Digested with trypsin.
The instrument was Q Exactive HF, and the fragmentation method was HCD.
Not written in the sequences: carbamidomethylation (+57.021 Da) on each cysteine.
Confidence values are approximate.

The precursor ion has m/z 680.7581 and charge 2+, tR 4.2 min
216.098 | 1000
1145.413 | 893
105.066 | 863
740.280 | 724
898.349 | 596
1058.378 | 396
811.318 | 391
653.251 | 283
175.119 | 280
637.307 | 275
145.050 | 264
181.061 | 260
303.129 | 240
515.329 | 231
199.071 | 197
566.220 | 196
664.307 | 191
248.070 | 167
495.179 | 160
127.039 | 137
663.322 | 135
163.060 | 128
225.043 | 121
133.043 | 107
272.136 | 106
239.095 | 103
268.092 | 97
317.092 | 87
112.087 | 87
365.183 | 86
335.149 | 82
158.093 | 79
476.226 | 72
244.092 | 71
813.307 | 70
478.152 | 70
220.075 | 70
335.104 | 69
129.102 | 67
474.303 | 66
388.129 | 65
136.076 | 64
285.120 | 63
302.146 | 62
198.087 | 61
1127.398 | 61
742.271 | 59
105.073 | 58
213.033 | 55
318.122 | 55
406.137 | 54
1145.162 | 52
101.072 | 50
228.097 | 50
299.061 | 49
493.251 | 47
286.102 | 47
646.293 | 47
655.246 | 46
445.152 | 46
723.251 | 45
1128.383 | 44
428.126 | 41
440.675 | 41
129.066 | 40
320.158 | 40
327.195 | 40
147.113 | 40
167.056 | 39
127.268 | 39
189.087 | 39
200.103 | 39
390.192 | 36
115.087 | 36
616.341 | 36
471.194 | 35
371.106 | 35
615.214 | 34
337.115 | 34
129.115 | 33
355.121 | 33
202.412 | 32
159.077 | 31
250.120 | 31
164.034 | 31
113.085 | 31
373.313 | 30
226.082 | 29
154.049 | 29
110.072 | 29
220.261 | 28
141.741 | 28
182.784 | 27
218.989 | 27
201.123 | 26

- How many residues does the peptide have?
  12 residues long.

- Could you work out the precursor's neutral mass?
  The neutral mass is 1359.502 Da, from (m/z − 1.00728) × 2.

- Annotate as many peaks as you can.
  175.12 → y1 +R
335.15 → y2 +C
495.18 → y3 +C
566.22 → y4 +A
653.25 → y5 +S
740.28 → y6 +S
811.32 → y7 +A
898.35 → y8 +S
1058.38 → y9 +C
1145.41 → y10 +S
216.10 → b2 +SQ
303.13 → b3 +S
158.09 → y1-17
318.12 → y2-17
478.15 → y3-17
723.25 → y6-17
440.68 → y8-18^2
1127.40 → y10-18
1128.38 → y10-17
198.09 → b2-18
199.07 → b2-17
285.12 → b3-18
286.10 → b3-17
445.15 → b4-18
159.08 → internal-SA
220.08 → internal-SC-28
248.07 → internal-SC
317.09 → internal-SCS-18
335.10 → internal-SCS
406.14 → internal-SCSA
101.07 → immonium Q
112.09 → immonium R-17
133.04 → immonium C(cam)

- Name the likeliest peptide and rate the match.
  {"SQSCSASSACCR": 0.99}

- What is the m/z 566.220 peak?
  Ion: y4. m/z: 566.220. Corresponds to the last 4 residues (ACCR), charge 1+.

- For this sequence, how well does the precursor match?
  From the calculated m/z, 680.7556, an error of +3.7 ppm follows.

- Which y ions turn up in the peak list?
  y1, y2, y3, y4, y5, y6, y7, y8, y9 and y10.